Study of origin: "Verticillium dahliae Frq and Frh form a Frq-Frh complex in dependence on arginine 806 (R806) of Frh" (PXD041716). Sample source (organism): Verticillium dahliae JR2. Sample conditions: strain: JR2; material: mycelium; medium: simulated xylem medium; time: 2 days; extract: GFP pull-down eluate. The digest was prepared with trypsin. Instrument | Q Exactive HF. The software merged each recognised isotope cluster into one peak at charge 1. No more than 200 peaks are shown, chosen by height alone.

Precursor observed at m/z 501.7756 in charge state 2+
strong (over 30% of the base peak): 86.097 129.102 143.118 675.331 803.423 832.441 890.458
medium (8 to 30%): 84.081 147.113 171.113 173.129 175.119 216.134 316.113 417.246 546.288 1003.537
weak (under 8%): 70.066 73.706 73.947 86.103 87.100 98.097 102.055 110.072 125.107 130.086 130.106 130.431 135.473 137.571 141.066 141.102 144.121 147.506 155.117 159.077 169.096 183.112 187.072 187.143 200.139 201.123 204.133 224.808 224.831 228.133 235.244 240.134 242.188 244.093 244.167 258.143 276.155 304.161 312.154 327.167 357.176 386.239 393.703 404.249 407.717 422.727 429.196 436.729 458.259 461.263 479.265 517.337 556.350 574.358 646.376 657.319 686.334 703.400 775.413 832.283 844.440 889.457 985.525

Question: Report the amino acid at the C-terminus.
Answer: The residue is lysine (K).

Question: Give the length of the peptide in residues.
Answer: 8 residues in total.

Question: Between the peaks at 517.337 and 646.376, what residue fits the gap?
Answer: The step is 129.039; glutamate (E) has residue mass 129.043 and matches it.

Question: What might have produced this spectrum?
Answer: [Carbamidomethyl]-LGEEIKEK [very likely]

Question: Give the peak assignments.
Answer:
147.113 y1
276.155 y2
404.249 y3
517.337 y4
646.376 y5
775.413 y6
832.441 y7
171.113 b1
228.133 b2
357.176 b3
129.102 y1-H2O
130.086 y1-NH3
258.143 y2-H2O
386.239 y3-H2O
407.717 y7-H2O^2+
143.118 a1
200.139 a2
316.113 internal-GEE
429.196 internal-GEEI
84.081 imm(K-NH3)
86.097 imm(L/I)
102.055 imm(E)
87.100 imm(L/I) isotope
130.106 y1-H2O isotope
144.121 a1 isotope

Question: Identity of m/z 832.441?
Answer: Ion y7 is the peak at m/z 832.441: the last 7 residues (GEEIKEK), charge 1+.

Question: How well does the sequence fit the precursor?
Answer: The m/z should be 501.7769 in theory, so the error is -2.7 ppm.

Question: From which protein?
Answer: ATP-dependent RNA helicase DOB1 (BJF96_g3877, A0AA44WN79), residues 891 to 898; it is shared, with other genes numbering 1.

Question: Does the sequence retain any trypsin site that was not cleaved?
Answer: n = 1; after K6.